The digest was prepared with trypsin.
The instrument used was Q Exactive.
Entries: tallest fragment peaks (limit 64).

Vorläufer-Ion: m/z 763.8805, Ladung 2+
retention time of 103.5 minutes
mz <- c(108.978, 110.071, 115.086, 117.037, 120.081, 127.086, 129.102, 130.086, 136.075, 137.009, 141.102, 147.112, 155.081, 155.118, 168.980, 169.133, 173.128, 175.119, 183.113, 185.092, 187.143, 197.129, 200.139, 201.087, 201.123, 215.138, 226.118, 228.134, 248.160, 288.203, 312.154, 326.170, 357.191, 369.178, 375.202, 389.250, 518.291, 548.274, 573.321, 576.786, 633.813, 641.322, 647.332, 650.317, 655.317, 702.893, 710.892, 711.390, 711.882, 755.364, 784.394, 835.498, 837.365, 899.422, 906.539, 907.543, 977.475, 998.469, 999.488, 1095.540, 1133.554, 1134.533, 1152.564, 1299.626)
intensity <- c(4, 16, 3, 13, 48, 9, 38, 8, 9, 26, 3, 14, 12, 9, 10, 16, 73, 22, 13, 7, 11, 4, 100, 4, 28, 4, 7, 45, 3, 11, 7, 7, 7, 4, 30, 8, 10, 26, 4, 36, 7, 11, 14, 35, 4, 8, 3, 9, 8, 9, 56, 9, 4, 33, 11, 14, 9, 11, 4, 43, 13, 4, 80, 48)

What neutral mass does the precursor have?
M = (m/z − 1.00728) × 2 = 1525.746 Da.

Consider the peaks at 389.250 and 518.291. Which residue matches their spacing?
Gap of 129.041 observed, consistent with residue mass 129.043 for glutamate (E).

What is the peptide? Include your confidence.
NLFGPVDHEELTR (confident, 99%)

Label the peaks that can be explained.
200.139 is a(2) | 1152.564 is y(10) | 784.394 is y(6) | 120.081 is imm. F | 1299.626 is y(11) | 228.134 is b(2) | 1095.540 is y(9) | 576.786 is y(10) 2+ | 650.317 is y(11) 2+ | 899.422 is y(7) | 375.202 is b(3) | 548.274 is y(9) 2+ | 175.119 is y(1) | 110.071 is imm. H | 169.133 is internal PV-CO | 647.332 is y(5) | 155.081 is internal GP | 187.143 is internal LT-CO | 518.291 is y(4) | 127.086 is internal GP-CO | 755.364 is prec-NH3 2+ | 389.250 is y(3) | 357.191 is b(3)-H2O | 312.154 is internal PVD | 369.178 is internal GPVD | 197.129 is internal PV | 215.138 is internal LT

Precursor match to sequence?
With a calculated m/z of 763.8835, the error comes to -4.0 ppm.

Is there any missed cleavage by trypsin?
Zero.

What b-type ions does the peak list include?
b2 and b3.

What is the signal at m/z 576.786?
That peak, m/z 576.786, is y(10) 2+: the last 10 residues (GPVDHEELTR), charge 2+.